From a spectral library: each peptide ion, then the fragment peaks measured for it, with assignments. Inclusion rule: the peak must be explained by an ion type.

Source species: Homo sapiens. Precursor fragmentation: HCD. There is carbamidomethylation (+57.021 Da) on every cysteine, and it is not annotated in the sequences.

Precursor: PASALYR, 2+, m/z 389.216
BEGIN PEAKS
609.335 = 100 (y5)
680.372 = 83 (y6)
141.102 = 54 (a2)
169.097 = 26 (b2)
175.119 = 21 (y1)
522.303 = 16 (y4)
321.156 = 14 (y2-NH3)
662.361 = 13 (y6-H2O)
136.076 = 10 (imm Y)
451.266 = 8 (y3)
338.182 = 7 (y2)
272.160 = 5 (internal SAL)
434.241 = 5 (y3-NH3)
256.129 = 4 (b3)
158.093 = 4 (y1-NH3)
591.328 = 4 (y5-H2O)
380.212 = 4 (precursor-H2O 2+)
592.315 = 3 (y5-NH3)
309.155 = 3 (b4-H2O)
159.076 = 3 (internal AS)
277.154 = 3 (internal LY)
249.159 = 2 (internal LY-CO)
343.197 = 2 (internal ASAL)
327.166 = 2 (b4)
238.119 = 1 (b3-H2O)
END PEAKS
Reliability: 99%

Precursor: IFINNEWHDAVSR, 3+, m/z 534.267
BEGIN PEAKS
233.164 = 100 (a2)
120.081 = 93 (imm F)
684.340 = 55 (y6)
670.818 = 43 (y11 2+)
614.277 = 43 (y10 2+)
261.159 = 42 (b2)
870.420 = 38 (y7)
432.256 = 30 (y4)
547.282 = 29 (y5)
744.853 = 25 (y12 2+ M+1)
744.354 = 22 (y12 2+)
605.765 = 19 (y10-NH3 2+)
557.257 = 17 (y9 2+)
229.093 = 15 (internal NN)
159.091 = 14 (imm W)
175.119 = 14 (y1)
358.135 = 13 (internal NNE)
999.464 = 13 (y8)
1113.510 = 12 (y9)
228.134 = 12 (internal IN)
342.673 = 11 (y6 2+)
1227.558 = 11 (y10)
662.306 = 11 (y11-NH3 2+)
735.841 = 10 (y12-NH3 2+)
262.151 = 8 (y2)
200.139 = 6 (internal IN-CO)
435.713 = 6 (y7 2+)
361.218 = 6 (y3)
427.200 = 5 (y7-NH3 2+)
245.124 = 5 (y2-NH3)
END PEAKS
Reliability: 99%

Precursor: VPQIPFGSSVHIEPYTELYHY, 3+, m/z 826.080
BEGIN PEAKS
1019.982 = 100 (y17 2+)
226.119 = 92 (internal PQ)
110.072 = 81 (imm H)
339.203 = 58 (internal PQI)
325.187 = 52 (b3)
319.140 = 52 (y2)
120.081 = 43 (imm F)
438.271 = 41 (b4)
101.071 = 38 (imm Q)
136.076 = 34 (imm Y)
1085.495 = 29 (y8)
410.277 = 26 (a4)
169.134 = 25 (a2)
197.129 = 24 (b2)
301.129 = 19 (y2-H2O)
183.149 = 19 (internal IP-CO)
1214.547 = 18 (y9)
793.388 = 17 (y20 3+ M+1)
482.204 = 17 (y3)
1076.519 = 16 (y18 2+)
214.155 = 15 (internal QI-CO)
217.135 = 12 (internal PF-CO)
971.465 = 12 (y16 2+)
575.302 = 12 (b11 2+)
307.176 = 11 (b3-H2O)
1327.610 = 11 (y10)
249.160 = 10 (internal LY-CO)
793.051 = 10 (y20 3+)
1465.656 = 10 (y11 M+1)
277.154 = 9 (internal LY)
211.145 = 8 (internal IP)
1464.664 = 8 (y11)
732.841 = 7 (y11 2+)
245.131 = 7 (internal PF)
242.150 = 7 (internal QI)
END PEAKS
Reliability: 99%

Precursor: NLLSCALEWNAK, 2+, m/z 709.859
BEGIN PEAKS
200.139 = 100 (a2)
228.133 = 49 (b2)
1078.492 = 39 (y9)
341.217 = 24 (b3)
199.180 = 22 (internal LL-CO)
1191.560 = 21 (y10)
201.123 = 19 (y2-NH3)
518.266 = 15 (y4)
227.175 = 15 (internal LL)
332.193 = 14 (y3)
147.112 = 8 (y1)
129.102 = 8 (y1-H2O)
831.429 = 8 (y7)
647.314 = 8 (y5)
991.466 = 8 (y8)
760.397 = 7 (y6)
185.127 = 7 (internal AL)
130.086 = 6 (y1-NH3)
701.348 = 5 (precursor-NH3 2+)
323.209 = 5 (b3-H2O)
159.092 = 5 (imm W)
END PEAKS
Reliability: 99%

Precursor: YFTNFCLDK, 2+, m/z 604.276
BEGIN PEAKS
136.075 = 100 (imm Y)
283.143 = 67 (a2)
120.081 = 47 (imm F)
897.411 = 39 (y7)
311.138 = 13 (b2)
86.097 = 12 (imm L/I)
796.363 = 11 (y6)
682.322 = 9 (y5)
535.251 = 9 (y4)
262.140 = 8 (y2)
147.112 = 7 (y1)
84.081 = 7 (imm K-NH3)
129.102 = 7 (y1-H2O)
375.223 = 6 (y3)
216.097 = 5 (internal TN)
363.165 = 5 (internal FTN)
130.086 = 5 (y1-NH3)
1044.475 = 5 (y8)
513.736 = 5 (y8-H2O 2+)
389.148 = 4 (internal CLD)
133.043 = 4 (imm C(cam))
880.377 = 4 (y7-NH3)
595.269 = 3 (precursor-H2O 2+)
221.128 = 3 (internal FT-CO)
308.105 = 1 (internal FC)
779.334 = 1 (y6-NH3)
523.194 = 1 (internal TNFC)
87.055 = 1 (imm N)
422.147 = 1 (internal NFC)
249.123 = 1 (internal FT)
END PEAKS
Reliability: 99%